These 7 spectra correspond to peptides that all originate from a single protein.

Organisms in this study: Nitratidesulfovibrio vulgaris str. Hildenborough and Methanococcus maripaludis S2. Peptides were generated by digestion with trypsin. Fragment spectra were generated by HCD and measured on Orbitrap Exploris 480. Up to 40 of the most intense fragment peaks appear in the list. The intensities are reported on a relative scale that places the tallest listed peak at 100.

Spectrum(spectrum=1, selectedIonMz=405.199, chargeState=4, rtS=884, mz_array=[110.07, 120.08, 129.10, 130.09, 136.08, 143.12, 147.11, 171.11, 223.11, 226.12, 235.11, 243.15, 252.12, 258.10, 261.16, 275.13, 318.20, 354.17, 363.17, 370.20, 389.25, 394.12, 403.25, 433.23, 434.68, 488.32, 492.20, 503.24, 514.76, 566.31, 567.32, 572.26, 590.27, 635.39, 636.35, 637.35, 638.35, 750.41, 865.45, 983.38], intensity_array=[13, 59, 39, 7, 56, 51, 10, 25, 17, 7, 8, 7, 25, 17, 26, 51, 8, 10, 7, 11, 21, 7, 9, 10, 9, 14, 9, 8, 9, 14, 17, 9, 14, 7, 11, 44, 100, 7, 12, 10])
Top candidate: HHIDSYDDFVKNK
Estimated probability: 99%
Fragment annotation:
ion	m/z
Imm-F	120.08
Imm-Y	136.08
b(2)	275.13
y(1)-H2O	129.10
y(2)	261.16
b(4) 2+	252.12
y(3)	389.25
b(5)	590.27
y(4)	488.32
Imm-H	110.07
y(7)	865.45
b(3)-H2O	370.20
y(1)	147.11
y(7) 2+	433.23
b(8)	983.38
b(5)-H2O	572.26
b(7) 2+	434.68
y(8) 2+	514.76
b(8) 2+	492.20
y(5) 2+	318.20
b(4)	503.24
y(2)-H2O	243.15
y(1)-NH3	130.09
internal YDD	394.12
y(5)	635.39
y(6)	750.41

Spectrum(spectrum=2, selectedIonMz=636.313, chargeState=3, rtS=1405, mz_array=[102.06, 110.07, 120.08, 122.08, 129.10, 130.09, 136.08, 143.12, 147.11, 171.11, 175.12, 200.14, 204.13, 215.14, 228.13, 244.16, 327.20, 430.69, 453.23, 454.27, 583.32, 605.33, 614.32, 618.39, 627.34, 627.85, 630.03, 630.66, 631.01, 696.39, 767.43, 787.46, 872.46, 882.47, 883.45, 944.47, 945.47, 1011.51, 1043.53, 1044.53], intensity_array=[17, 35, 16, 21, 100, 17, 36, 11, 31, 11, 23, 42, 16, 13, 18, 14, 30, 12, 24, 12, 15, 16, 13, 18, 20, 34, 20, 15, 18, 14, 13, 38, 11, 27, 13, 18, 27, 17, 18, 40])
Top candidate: EEHAINTTEDALEHIGK
Estimated probability: 99%
Fragment annotation:
ion	m/z
y(1)-H2O	129.10
Imm-H	110.07
y(1)	147.11
y(8)	882.47
y(1)-NH3	130.09
y(9)	1011.51
a(1)	102.06
y(2)	204.13
y(5)	583.32
y(6)	696.39
y(7)	767.43
y(4)	454.27

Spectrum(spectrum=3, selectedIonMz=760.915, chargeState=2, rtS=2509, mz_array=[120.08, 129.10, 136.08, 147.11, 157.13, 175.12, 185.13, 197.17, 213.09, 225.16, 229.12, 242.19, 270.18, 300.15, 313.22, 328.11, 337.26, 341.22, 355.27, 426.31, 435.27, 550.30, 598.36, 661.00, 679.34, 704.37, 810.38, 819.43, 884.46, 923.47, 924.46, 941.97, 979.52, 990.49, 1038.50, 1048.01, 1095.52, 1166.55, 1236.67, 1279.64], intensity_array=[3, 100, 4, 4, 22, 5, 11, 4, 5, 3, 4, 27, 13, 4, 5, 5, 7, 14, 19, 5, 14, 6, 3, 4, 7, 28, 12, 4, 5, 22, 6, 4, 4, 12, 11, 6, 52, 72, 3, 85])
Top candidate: LKLAGDLMEDLFR
Estimated probability: 99%
Fragment annotation:
ion	m/z
y(11)	1279.64
y(10)	1166.55
y(9)	1095.52
y(12) 2+	704.37
b(2)	242.19
y(7)	923.47
internal LA-CO	157.13
b(3)	355.27
y(3)	435.27
y(6)	810.38
y(8)	1038.50
internal LA	185.13
b(3)-H2O	337.26
y(5)	679.34
y(4)	550.30
y(1)	175.12
b(4)	426.31
internal KLA	313.22
internal DL	229.12
Imm-F	120.08
b(6)	598.36
b(2)-NH3	225.16

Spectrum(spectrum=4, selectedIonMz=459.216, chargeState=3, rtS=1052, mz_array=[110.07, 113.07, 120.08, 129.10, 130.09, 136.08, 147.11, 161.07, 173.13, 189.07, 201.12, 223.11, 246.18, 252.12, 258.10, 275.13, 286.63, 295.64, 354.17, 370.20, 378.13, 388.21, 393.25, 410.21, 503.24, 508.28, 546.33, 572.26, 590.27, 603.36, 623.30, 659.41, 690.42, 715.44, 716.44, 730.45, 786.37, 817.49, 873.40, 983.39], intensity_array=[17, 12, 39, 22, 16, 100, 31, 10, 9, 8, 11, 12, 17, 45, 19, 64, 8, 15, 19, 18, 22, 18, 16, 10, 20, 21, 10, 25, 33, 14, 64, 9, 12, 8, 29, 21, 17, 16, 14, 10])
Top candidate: HHIDSYDDFVK
Estimated probability: 99%
Fragment annotation:
ion	m/z
Imm-Y	136.08
y(5)	623.30
b(2)	275.13
b(4) 2+	252.12
Imm-F	120.08
b(5)	590.27
y(1)	147.11
b(5)-H2O	572.26
internal DDF	378.13
y(1)-H2O	129.10
y(4)	508.28
b(4)	503.24
b(3)-H2O	370.20
b(3)	388.21
y(2)	246.18
Imm-H	110.07
y(6)	786.37
y(1)-NH3	130.09
y(3)	393.25
b(5) 2+	295.64
y(7)	873.40
b(8)	983.39
b(5)-H2O 2+	286.63

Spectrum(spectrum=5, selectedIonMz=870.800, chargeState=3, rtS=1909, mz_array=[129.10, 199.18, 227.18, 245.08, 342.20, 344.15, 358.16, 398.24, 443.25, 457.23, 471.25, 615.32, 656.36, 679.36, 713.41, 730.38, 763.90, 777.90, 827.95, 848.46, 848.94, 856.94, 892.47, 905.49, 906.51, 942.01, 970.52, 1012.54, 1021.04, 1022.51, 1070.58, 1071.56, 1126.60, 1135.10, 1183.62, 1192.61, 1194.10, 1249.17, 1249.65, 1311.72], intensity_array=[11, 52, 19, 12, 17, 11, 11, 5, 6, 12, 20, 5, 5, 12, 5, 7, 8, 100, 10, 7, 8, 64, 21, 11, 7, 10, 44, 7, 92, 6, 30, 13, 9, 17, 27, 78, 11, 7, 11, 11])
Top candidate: IIDEVTGVETEIKGGYKVSFGNVR
Estimated probability: 99%
Fragment annotation:
ion	m/z
y(19) 2+	1021.04
y(22) 2+	1192.61
a(2)	199.18
y(18) 2+	970.52
y(20) 2+	1070.58
y(11)	1183.62
y(16) 2+	892.47
b(4)	471.25
b(2)	227.18
y(21) 2+	1135.10
b(3)	342.20
internal IDEV	457.23
y(6)	679.36
internal DE	245.08
internal IDE	358.16
internal DEV	344.15
y(12)	1311.72
y(15) 2+	827.95
y(17) 2+	942.01
y(10)	1126.60
y(23) 2+	1249.17
y(19)-NH3 2+	1012.54
a(4)	443.25
y(12) 2+	656.36
Probable co-eluting peptide: KMVEEIKPDFIVYIGPNPAAPGPK (3+, m/z 870.81): y(4) 398.24, b(6) 730.38, y(9) 848.46, y(10) 905.49

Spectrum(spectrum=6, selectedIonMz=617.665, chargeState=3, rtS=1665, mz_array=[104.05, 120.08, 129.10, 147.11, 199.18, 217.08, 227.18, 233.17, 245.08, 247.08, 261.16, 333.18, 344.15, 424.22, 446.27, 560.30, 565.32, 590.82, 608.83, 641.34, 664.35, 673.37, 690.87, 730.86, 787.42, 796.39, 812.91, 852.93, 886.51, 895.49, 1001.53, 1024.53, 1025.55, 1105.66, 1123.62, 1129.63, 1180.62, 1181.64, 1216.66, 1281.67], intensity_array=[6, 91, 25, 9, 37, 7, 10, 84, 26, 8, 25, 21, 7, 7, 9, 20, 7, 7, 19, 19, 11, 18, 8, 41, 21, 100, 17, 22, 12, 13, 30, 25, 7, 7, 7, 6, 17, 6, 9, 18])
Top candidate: IIDEVTGVETEIKGGYK
Estimated probability: 99%
Fragment annotation:
ion	m/z
a(2)	199.18
y(1)-H2O	129.10
y(9)	1024.53
b(16) 2+	852.93
y(12) 2+	641.34
y(12)	1281.67
y(11)	1180.62
y(15) 2+	812.91
y(8)	895.49
b(2)	227.18
y(1)	147.11
y(13) 2+	690.87
y(4)	424.22
internal DEV	344.15
y(10)	1123.62
y(11) 2+	590.82
Probable co-eluting peptide: FLMDESKDVNINIGEK (3+, m/z 617.98): b(2) 261.16, y(3) 333.18, y(5) 560.30, y(9) 1001.53, y(10) 1129.63, y(11) 1216.66

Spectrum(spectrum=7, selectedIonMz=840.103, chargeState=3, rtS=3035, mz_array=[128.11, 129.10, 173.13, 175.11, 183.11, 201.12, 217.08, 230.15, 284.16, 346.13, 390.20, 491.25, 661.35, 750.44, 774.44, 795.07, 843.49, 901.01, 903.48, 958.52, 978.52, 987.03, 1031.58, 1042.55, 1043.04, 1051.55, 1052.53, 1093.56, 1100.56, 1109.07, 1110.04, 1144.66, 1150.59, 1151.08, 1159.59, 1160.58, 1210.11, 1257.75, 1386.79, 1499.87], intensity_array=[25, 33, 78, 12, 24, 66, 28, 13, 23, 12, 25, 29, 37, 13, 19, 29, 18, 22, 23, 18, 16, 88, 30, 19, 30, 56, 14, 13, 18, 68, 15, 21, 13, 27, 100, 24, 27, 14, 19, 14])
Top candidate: VTTDEGDDSVIELLKELGLTKEN
Estimated probability: 99%
Fragment annotation:
ion	m/z
y(21) 2+	1159.59
y(18) 2+	987.03
a(2)	173.13
y(20) 2+	1109.07
b(2)	201.12
y(19) 2+	1051.55
y(6)	661.35
y(19)-NH3 2+	1043.04
y(9)	1031.58
y(4)	491.25
internal TD	217.08
y(21)-NH3 2+	1151.08
y(22) 2+	1210.11
y(3)	390.20
b(2)-H2O	183.11
b(3)-H2O	284.16
y(8)	903.48
y(16) 2+	901.01
y(10)	1144.66
y(19)-H2O 2+	1042.55
y(12)	1386.79
y(7)	774.44
y(15) 2+	843.49
y(17) 2+	958.52
y(20)-NH3 2+	1100.56
y(18)-NH3 2+	978.52
y(13)	1499.87
y(11)	1257.75
internal TK	230.15
y(21)-H2O 2+	1150.59
y(13) 2+	750.44
internal TDE	346.13

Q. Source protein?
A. DNA-directed RNA polymerase (rpoB2, Q6LXJ0, Methanococcus maripaludis).

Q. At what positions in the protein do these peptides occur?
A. HHIDSYDDFVK (19-29), HHIDSYDDFVKNK (19-31), IIDEVTGVETEIKGGYK (35-51), IIDEVTGVETEIKGGYKVSFGNVR (35-58), EEHAINTTEDALEHIGK (259-275), LKLAGDLMEDLFR (344-356), VTTDEGDDSVIELLKELGLTKEN (477-499).

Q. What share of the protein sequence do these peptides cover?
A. In residues: 90 of 499, or 18%.